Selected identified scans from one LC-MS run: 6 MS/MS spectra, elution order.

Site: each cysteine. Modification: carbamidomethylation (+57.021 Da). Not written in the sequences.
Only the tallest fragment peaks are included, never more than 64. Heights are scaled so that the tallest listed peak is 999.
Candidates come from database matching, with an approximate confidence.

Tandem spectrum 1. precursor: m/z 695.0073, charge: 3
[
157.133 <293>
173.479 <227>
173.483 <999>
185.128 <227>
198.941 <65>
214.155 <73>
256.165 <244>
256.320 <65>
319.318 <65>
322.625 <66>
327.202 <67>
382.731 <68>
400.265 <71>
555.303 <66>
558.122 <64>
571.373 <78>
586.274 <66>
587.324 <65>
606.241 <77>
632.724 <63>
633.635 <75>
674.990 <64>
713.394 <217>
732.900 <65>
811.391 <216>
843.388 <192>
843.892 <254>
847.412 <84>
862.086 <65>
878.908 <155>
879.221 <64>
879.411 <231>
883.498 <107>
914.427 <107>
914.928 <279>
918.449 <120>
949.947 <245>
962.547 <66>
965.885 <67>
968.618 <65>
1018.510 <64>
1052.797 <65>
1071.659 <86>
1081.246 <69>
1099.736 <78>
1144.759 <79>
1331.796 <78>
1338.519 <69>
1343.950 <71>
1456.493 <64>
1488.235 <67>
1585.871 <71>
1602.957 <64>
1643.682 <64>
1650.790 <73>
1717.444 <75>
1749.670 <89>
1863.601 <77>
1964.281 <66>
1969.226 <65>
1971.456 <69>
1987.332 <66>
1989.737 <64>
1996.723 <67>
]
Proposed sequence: ALAAAGCDVSM[+15.9949]HGLPTDRPK
Estimated probability: 90%
Other possibilities: -
Elemental formula: C86H143N27O29S2; Error: +0.7 ppm; From protein: 3-oxoacyl-[acyl-carrier-protein] reductase (CHLRE_12g495850v5, A8JDL8); Neutral mass: 2082.000 Da; Order not fixed by the main ion series: A1-L2, G6-H12, G13-L14, P15-D17, R18-K20
Annotated peaks: 400.265 y3, 713.394 y6, 883.498 y8, 843.388 y15^2, 878.908 y16^2, 914.427 y17^2, 949.947 y18^2, 633.635 y18^3, 185.128 b2, 256.165 b3, 327.202 b4, 811.391 y15-CH4SO^2, 157.133 a2, 843.892 y15^2 isotope, 879.411 y16^2 isotope

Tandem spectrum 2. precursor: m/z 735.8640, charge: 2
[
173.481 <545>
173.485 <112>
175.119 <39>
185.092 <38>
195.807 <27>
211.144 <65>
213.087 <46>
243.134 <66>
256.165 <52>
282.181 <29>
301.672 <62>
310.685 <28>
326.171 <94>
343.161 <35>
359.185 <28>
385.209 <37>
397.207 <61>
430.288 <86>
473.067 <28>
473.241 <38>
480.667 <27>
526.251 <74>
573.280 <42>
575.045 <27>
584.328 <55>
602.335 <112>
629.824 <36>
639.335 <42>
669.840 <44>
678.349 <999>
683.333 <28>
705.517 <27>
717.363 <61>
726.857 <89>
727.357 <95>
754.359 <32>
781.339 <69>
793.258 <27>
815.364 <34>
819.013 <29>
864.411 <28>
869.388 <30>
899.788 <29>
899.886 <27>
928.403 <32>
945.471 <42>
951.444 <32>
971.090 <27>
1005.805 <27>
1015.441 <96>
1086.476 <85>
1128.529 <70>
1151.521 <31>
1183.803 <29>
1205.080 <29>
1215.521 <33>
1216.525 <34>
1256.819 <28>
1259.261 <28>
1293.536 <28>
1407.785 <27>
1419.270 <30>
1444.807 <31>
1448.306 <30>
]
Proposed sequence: DPLAEIDDGDRVR
Estimated probability: 99%
Other possibilities: -
Elemental formula: C60H99N19O24; Error: +1.6 ppm; Neutral mass: 1469.713 Da; Order not fixed by the main ion series: G9-D10, R11-V12
Annotated peaks: 175.119 y1, 430.288 y3, 602.335 y5, 717.363 y6, 359.185 y6^2, 945.471 y8, 473.241 y8^2, 573.280 y10^2, 629.824 y11^2, 678.349 y12^2, 213.087 b2, 326.171 b3, 397.207 b4, 526.251 b5, 639.335 b6, 754.359 b7, 869.388 b8, 584.328 y5-H2O, 815.364 y7-NH3, 1128.529 y10-NH3, 669.840 y12-NH3^2, 185.092 a2, 726.857 p-H2O^2, 211.144 internal PL, 243.134 internal EI, 282.181 internal PLA, 727.357 p-H2O^2 isotope
Likely also present: AAIEASFGSVDEM[+15.9949]K, charge 2, m/z 735.84; its peaks: 256.165 b3, 385.209 b4, 781.339 y7, 928.403 y8, 1015.441 y9, 1086.476 y10, 1215.521 y11

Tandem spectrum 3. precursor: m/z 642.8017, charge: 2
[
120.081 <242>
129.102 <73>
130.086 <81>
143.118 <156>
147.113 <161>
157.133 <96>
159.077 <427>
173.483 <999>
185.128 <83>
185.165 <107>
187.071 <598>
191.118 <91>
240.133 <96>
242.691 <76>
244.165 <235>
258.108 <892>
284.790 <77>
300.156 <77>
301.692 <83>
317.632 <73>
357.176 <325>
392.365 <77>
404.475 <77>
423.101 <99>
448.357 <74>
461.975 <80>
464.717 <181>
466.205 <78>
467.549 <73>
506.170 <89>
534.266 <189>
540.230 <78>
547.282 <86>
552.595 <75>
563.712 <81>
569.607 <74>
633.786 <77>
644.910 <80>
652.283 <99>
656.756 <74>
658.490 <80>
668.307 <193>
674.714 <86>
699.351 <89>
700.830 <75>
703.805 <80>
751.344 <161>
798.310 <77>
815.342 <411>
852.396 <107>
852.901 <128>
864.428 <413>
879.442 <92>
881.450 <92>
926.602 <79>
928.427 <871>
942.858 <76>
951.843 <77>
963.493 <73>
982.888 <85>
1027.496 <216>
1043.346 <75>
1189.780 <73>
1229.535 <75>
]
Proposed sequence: DAAVIM[+15.9949]CDFVK
Estimated probability: 99%
Other possibilities: -
Elemental formula: C55H89N13O18S2; Error: -0.1 ppm; From protein: diaminopimelate decarboxylase (CHLRE_01g050100v5, A8HNC0); Neutral mass: 1283.589 Da; Order not fixed by the main ion series: D1-A2, C7-V10
Annotated peaks: 147.113 y1, 668.307 y5, 815.342 y6, 928.427 y7, 464.717 y7^2, 1027.496 y8, 187.071 b2, 258.108 b3, 357.176 b4, 129.102 y1-H2O, 130.086 y1-NH3, 751.344 y6-CH4SO, 798.310 y6-NH3, 864.428 y7-CH4SO, 963.493 y8-CH4SO, 159.077 a2, 423.101 internal M[+15.9949]CD, 120.081 Imm-F

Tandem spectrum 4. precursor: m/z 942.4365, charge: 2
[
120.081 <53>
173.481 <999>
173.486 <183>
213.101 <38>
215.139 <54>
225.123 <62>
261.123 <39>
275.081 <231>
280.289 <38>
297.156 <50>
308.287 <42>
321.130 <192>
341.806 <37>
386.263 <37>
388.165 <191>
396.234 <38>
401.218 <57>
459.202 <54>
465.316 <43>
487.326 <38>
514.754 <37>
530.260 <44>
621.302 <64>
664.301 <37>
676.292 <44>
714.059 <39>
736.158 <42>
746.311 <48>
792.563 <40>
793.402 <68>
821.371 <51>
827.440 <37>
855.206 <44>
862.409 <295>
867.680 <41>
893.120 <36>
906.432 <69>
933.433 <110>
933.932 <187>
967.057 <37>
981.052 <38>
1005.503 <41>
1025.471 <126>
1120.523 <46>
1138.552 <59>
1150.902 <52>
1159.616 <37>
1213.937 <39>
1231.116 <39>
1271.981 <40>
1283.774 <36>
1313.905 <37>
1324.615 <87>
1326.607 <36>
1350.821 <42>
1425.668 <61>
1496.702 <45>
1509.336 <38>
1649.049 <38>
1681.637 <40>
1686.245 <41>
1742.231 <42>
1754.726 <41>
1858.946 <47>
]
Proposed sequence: NCIATGELYPCETTVR
Estimated probability: 90%
Other possibilities: -
Elemental formula: C78H126N22O28S2; Error: +1.7 ppm; Neutral mass: 1882.858 Da; Order not fixed by the main ion series: N1-C2, G6-E7, P10-R16
Annotated peaks: 862.409 y7, 1025.471 y8, 1138.552 y9, 1324.615 y11, 1425.668 y12, 1496.702 y13, 275.081 b2, 388.165 b3, 459.202 b4, 746.311 b7, 933.433 p-H2O^2, 933.932 p-H2O^2 isotope

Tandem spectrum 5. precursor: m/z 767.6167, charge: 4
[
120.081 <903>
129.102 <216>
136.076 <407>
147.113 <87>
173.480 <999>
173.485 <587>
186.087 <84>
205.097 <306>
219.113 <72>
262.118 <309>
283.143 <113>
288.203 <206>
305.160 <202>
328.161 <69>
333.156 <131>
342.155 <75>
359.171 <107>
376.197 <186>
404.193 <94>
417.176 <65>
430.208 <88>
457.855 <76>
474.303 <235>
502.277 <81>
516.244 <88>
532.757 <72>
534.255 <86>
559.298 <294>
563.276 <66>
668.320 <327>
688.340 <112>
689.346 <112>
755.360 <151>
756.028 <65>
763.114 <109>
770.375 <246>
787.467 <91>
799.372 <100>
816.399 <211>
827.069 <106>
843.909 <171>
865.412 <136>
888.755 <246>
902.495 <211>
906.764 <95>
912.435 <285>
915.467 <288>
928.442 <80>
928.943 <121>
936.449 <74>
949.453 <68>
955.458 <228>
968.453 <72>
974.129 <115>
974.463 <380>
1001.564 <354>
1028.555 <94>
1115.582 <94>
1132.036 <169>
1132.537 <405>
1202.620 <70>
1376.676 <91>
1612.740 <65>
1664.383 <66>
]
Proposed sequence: FGGAAADSKPTAGSYFYSSSSLVQEGHFAK
Estimated probability: 99%
Other possibilities: -
Elemental formula: C138H199N35O45; Error: +0.6 ppm; From protein: Radial spoke protein 10 (RSP10, Q27YU4); Neutral mass: 3066.438 Da; Order not fixed by the main ion series: A6-K9, P10-Y15, H27-A29
Annotated peaks: 147.113 y1, 502.277 y4, 559.298 y5, 688.340 y6, 816.399 y7, 915.467 y8, 1028.555 y9, 1115.582 y10, 1202.620 y11, 1376.676 y13, 770.375 y14^2, 843.909 y15^2, 1132.036 y21^2, 888.755 y25^3, 912.435 y26^3, 974.129 y29^3, 205.097 b2, 262.118 b3, 333.156 b4, 404.193 b5, 129.102 y1-H2O, 799.372 y7-NH3, 305.160 a4, 376.197 a5, 763.114 p-H2O^4, 186.087 internal GGA, 219.113 internal FA, 342.155 internal GHF, 120.081 Imm-F, 136.076 Imm-Y, 974.463 y29^3 isotope, 1132.537 y21^2 isotope

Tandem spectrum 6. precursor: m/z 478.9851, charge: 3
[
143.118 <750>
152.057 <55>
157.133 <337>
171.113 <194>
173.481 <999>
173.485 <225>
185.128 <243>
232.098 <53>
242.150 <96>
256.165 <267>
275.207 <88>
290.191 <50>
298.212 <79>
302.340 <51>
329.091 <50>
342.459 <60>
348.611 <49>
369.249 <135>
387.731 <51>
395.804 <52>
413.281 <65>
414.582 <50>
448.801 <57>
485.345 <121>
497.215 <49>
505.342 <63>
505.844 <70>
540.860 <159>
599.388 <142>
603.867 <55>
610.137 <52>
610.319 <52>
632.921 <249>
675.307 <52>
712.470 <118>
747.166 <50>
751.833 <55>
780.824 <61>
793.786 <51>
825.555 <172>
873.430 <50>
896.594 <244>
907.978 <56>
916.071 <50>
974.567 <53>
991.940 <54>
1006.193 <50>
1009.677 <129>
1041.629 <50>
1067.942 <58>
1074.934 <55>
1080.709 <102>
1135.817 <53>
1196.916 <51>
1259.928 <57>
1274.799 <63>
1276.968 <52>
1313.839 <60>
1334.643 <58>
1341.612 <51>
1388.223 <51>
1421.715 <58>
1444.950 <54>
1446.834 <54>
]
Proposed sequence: GLAIALAILNPIKK
Estimated probability: 99%
Other possibilities: -
Elemental formula: C68H123N17O16; Error: +0.1 ppm; From protein: L-ascorbate peroxidase (apx1, O49822); Neutral mass: 1433.933 Da; Order not fixed by the main ion series: G1-L2, P11-I12
Annotated peaks: 275.207 y2, 485.345 y4, 599.388 y5, 712.470 y6, 825.555 y7, 413.281 y7^2, 896.594 y8, 448.801 y8^2, 1009.677 y9, 505.342 y9^2, 1080.709 y10, 540.860 y10^2, 632.921 y12^2, 171.113 b2, 242.150 b3, 143.118 a2, 256.165 internal AIA, 298.212 internal LAI, 369.249 internal LAIA, 505.844 y9^2 isotope

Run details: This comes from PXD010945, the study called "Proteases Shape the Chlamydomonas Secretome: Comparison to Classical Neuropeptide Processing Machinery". Species: Chlamydomonas reinhardtii. The sample: material: soluble secretome of mating gametes; extract: SDS-PAGE gel slice, tryptic digest. The peptides come from proteins digested with trypsin. Acquired on Orbitrap Fusion with HCD.